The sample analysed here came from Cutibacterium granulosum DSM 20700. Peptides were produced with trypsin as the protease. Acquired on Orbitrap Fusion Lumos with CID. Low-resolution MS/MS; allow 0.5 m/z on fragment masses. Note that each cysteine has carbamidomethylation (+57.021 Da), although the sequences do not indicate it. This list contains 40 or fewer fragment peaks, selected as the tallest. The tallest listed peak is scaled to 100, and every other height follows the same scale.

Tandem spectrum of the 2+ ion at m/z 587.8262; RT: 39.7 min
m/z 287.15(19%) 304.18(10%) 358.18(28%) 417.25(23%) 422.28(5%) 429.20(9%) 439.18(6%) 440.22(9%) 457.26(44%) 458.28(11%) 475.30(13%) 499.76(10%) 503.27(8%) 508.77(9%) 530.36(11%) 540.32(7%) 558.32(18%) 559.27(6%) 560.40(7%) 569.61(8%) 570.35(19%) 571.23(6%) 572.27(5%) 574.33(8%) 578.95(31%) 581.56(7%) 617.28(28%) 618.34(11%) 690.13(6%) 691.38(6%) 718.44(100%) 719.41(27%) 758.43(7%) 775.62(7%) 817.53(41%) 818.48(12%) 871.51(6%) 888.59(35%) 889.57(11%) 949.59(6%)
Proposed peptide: TGQAVTSLLER
How sure: 0.99
Modified residues: none
Chemical formula: C49H87N15O18
Calculated mass: 1173.6354 Da
Mass error: +2.1 ppm
Observed mass: 1173.638 Da
Stretches of unproven order: T1-G2, E10-R11
Annotation:
287.15: b3
304.18: y2
358.18: b4
417.25: y3
439.18: b5-H2O
440.22: b5-NH3
457.26: b5
458.28: b5 13C
499.76: y9-H2O 2+
508.77: y9 2+
530.36: y4
540.32: b6-H2O
558.32: b6
559.27: b6 13C
578.95: prec-H2O 2+
617.28: y5
618.34: y5 13C
718.44: y6
719.41: y6 13C
758.43: b8
817.53: y7
818.48: y7 13C
888.59: y8
889.57: y8 13C